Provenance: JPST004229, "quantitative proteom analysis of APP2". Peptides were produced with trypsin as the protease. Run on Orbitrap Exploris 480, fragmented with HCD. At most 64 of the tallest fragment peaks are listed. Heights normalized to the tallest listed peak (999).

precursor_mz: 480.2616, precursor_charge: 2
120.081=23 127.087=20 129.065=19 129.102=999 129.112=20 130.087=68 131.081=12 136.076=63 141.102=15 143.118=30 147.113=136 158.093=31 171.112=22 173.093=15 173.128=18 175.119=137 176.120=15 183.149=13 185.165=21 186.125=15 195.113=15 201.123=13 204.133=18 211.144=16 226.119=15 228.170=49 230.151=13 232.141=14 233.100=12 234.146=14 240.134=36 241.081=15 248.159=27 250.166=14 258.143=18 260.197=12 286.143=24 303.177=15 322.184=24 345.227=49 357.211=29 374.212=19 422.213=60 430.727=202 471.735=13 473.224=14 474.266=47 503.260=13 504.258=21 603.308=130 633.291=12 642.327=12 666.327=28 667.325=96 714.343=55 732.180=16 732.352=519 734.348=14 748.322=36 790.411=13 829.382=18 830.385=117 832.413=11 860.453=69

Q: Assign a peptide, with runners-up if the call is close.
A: VKEEEGLR (0.99)

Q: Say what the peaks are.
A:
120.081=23 [?] 127.087=20 [?] 129.065=19 [?] 129.102=999 [?] 129.112=20 [immonium R] 130.087=68 [?] 131.081=12 [?] 136.076=63 [?] 141.102=15 [?] 143.118=30 [?] 147.113=136 [?] 158.093=31 [y1-NH3] 171.112=22 [?] 173.093=15 [?] 173.128=18 [?] 175.119=137 [y1] 176.120=15 [y1 M+1] 183.149=13 [?] 185.165=21 [?] 186.125=15 [?] 195.113=15 [?] 201.123=13 [?] 204.133=18 [?] 211.144=16 [b2-NH3] 226.119=15 [?] 228.170=49 [b2] 230.151=13 [?] 232.141=14 [?] 233.100=12 [?] 234.146=14 [?] 240.134=36 [?] 241.081=15 [?] 248.159=27 [?] 250.166=14 [?] 258.143=18 [?] 260.197=12 [?] 286.143=24 [?] 303.177=15 [?] 322.184=24 [?] 345.227=49 [y3] 357.211=29 [b3] 374.212=19 [?] 422.213=60 [y7-NH3(2+)] 430.727=202 [y7(2+)] 471.735=13 [?] 473.224=14 [?] 474.266=47 [y4] 503.260=13 [?] 504.258=21 [?] 603.308=130 [y5] 633.291=12 [?] 642.327=12 [?] 666.327=28 [?] 667.325=96 [?] 714.343=55 [y6-H2O] 732.180=16 [?] 732.352=519 [y6] 734.348=14 [?] 748.322=36 [?] 790.411=13 [?] 829.382=18 [?] 830.385=117 [?] 832.413=11 [?] 860.453=69 [y7]

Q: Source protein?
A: Tagatose-6-phosphate ketose/aldose isomerase, putative (Mog1/PsbP/DUF1795-like photosystem II reaction center PsbP family protein) (At5g27390, A0A1P8BEU1), residues 180 to 187; the same sequence is also encoded elsewhere (other genes: 3).

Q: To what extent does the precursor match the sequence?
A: The calculated m/z is 480.2615, so the error is +0.3 ppm.

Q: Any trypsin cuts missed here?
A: 1 skipped, after K2.

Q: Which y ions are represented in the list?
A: y1, y3, y4, y5, y6 and y7.